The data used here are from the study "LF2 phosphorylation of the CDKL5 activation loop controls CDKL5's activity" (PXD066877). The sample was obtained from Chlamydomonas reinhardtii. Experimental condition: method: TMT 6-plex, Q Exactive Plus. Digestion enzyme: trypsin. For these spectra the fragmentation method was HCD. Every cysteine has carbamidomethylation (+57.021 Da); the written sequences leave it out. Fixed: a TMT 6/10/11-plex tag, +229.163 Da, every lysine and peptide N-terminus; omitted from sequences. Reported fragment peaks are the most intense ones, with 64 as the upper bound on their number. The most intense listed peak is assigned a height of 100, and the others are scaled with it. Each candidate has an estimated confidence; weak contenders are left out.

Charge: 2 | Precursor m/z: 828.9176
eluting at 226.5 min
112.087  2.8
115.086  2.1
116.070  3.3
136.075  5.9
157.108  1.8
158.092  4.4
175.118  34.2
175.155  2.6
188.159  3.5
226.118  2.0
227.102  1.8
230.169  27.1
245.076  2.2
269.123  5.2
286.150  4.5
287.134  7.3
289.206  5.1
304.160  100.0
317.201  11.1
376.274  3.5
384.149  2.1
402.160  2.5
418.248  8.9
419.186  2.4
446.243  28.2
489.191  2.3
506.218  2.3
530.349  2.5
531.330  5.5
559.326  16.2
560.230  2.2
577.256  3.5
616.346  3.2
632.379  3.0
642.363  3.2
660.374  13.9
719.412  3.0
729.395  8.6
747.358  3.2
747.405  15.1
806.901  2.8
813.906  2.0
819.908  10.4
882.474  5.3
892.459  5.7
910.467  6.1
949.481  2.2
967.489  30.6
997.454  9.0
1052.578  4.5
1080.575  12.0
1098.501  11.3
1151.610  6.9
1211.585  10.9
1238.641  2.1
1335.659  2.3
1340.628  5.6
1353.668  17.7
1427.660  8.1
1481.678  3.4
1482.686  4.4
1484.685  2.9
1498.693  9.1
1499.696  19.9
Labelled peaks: immonium R-NH3 at 112.087; immonium Y at 136.075; y1-H2O at 157.108; y1-NH3 at 158.092; y1 at 175.118; whole tag at 230.169; internal DE at 245.076; y2-H2O at 286.150; y2-NH3 at 287.134; a1 at 289.206; y2 at 304.160; b1 at 317.201; y3-NH3 at 402.160; a2 at 418.248; y3 at 419.186; b2 at 446.243; y4-NH3 at 489.191; y4 at 506.218; a3 at 531.330; b3 at 559.326; y5-NH3 at 560.230; y5 at 577.256; a4 at 632.379; b4-H2O at 642.363; b4 at 660.374; a5 at 719.412; b5-H2O at 729.395; y7 at 747.358; b5 at 747.405; prec-H2O^2 at 819.908; a6 at 882.474; b6-H2O at 892.459; b6 at 910.467; b7-H2O at 949.481; b7 at 967.489; y9 at 997.454; a8 at 1052.578; b8 at 1080.575; y10 at 1098.501; b9 at 1151.610; y11 at 1211.585; b10 at 1238.641; b11-H2O at 1335.659; y12 at 1340.628; b11 at 1353.668
Interpretation: SELTSYGLASDER (confidence 99%)
Mods: only the fixed ones
Chemical formula: C67[13C]4H114N17[15N]O27
Monoisotopic mass: 1655.8205 Da
Explained intensity: 85%
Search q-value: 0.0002
Protein: EF-hand domain-containing protein (CHLRE_14g609202v5, A0A2K3CX80)
Protein's organism: Chlamydomonas reinhardtii
Measured neutral mass: 1655.821 Da